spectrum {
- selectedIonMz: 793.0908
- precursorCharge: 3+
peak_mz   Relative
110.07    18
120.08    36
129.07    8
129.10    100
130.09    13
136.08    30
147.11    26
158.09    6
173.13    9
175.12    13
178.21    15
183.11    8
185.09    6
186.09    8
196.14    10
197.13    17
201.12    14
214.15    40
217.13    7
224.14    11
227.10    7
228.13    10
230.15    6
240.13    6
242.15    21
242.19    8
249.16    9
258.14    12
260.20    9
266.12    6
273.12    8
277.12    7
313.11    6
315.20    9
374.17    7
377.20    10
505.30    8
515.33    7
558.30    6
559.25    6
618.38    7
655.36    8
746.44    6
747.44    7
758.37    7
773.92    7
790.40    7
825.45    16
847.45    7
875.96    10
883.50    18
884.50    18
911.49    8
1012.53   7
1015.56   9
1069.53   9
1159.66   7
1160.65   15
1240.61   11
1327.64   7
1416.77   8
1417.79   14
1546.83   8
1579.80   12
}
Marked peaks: no assignments
Top candidate: unknown

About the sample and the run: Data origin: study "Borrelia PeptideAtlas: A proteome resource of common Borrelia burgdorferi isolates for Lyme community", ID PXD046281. The sample under study is from Borreliella burgdorferi. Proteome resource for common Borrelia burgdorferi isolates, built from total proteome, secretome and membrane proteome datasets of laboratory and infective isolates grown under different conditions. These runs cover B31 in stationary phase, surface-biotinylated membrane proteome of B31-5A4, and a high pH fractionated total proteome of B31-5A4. The sample: run type: fraction series; strain: B31-5A4; extract: total proteome, high pH reversed-phase fractionation; fraction: fraction 8.